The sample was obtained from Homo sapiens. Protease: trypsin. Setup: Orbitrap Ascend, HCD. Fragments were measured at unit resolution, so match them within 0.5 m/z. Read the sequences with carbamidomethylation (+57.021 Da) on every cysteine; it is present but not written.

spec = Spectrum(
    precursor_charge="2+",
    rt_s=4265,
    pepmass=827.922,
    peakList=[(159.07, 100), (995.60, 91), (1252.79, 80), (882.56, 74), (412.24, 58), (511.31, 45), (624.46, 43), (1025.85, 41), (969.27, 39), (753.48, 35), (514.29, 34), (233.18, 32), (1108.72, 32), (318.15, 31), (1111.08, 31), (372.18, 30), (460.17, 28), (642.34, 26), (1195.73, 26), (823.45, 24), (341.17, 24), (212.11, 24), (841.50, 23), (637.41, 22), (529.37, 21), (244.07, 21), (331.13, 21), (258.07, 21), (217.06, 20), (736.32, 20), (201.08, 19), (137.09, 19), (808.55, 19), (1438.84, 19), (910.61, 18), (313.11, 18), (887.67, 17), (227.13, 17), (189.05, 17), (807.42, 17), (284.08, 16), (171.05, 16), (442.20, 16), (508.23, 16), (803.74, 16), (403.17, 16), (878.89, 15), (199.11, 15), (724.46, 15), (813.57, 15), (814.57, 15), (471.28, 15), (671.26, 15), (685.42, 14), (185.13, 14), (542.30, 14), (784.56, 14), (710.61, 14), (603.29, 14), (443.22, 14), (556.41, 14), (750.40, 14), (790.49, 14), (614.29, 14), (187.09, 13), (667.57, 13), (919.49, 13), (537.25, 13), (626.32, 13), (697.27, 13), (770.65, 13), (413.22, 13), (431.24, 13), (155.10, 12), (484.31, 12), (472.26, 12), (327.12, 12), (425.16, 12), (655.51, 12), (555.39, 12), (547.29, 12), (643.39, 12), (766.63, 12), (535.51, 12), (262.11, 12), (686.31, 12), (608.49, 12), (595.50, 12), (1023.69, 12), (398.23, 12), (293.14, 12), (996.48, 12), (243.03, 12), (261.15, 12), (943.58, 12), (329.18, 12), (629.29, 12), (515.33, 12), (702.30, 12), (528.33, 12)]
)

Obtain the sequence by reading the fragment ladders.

For precursor m/z 827.922 and charge 2+: neutral mass 1653.829 Da.

y ions read from the C-terminal end; the starting point is water plus a proton (19.018):
y? 155.10: +136.08 = residues not identified by this step
y? 212.11: +57.01 = G
y? 341.17: +129.06 = E
y? 412.24: +71.07 = A
y? 511.31: +99.07 = V
y? 624.46: +113.15 = L/I
y? 753.48: +129.02 = E
y? 882.56: +129.08 = E
y? 995.60: +113.04 = L/I
y? 1108.72: +113.12 = L/I
y? 1195.73: +87.01 = S
y? 1252.79: +57.06 = G
y? 1438.84: +186.05 = W
Mass difference, last y ion to MH+: 216.00 = a gap that may be D + T, or E + S (this step gives no order)

The b ladder begins at 1.007 (a proton) and is read from the N-terminus:
b2 217.06: +216.05 = a gap that may be D + T, or E + S (this step gives no order)
b3 403.17: +186.11 = W
b4 460.17: +57.00 = G
b5 547.29: +87.12 = S

Reading, N- to C-terminus: <216.05>WGSLLEELVAEG<136.08> (unresolved stretches are given as masses). Any L could be I.

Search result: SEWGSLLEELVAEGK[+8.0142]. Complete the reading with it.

Gap 216.05 -> SE (216.075)
Gap 136.08 -> K[+8.0142] (136.109)
Its calculated mass is 1653.834 Da, and the precursor gives 1653.829.

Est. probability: 99%
Peak labels:
155.10: y1
212.11: y2
341.17: y3
412.24: y4
511.31: y5
624.46: y6
753.48: y7
882.56: y8
995.60: y9
1108.72: y10
1195.73: y11
1252.79: y12
1438.84: y13
784.56: y14(2+)
217.06: b2
403.17: b3
460.17: b4
547.29: b5
199.11: b2-18
442.20: b4-18
642.34: b6-18
189.05: a2
159.07: Imm-W
413.22: y4+i
643.39: b6-18+i
996.48: y9+i